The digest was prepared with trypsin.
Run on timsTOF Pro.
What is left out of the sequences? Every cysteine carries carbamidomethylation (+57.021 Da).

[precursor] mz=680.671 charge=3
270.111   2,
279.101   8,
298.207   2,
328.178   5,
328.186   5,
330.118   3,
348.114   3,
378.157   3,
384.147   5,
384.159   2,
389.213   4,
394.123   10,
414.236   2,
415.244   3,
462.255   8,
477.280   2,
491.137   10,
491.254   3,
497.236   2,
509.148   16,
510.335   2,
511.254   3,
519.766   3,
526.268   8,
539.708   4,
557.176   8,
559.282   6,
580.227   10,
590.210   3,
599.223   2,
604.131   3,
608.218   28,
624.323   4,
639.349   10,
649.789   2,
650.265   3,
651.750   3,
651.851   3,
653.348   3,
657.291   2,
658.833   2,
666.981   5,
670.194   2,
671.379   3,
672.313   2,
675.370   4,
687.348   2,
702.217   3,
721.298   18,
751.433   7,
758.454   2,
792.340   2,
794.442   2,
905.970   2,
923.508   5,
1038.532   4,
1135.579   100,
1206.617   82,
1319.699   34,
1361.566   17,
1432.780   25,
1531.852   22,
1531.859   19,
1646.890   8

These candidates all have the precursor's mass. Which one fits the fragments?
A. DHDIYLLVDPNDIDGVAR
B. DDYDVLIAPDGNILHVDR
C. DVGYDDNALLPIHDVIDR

Answer: B

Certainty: very strong, 99%
Interpreted peaks:
  328.186 internal DVL
  384.147 internal PDGN
  389.213 y3
  394.123 b3
  462.255 y8++
  491.137 b4-H2O
  497.236 internal PDGNI
  509.148 b4
  511.254 y9-NH3++
  519.766 y9++
  526.268 y4
  559.282 y10-H2O++
  590.210 b5-H2O
  608.218 b5
  639.349 y5
  651.851 y12-NH3++
  721.298 b6
  923.508 y8
  1038.532 y9
  1135.579 y10
  1206.617 y11
  1319.699 y12
  1432.780 y13
  1531.859 y14
  1646.890 y15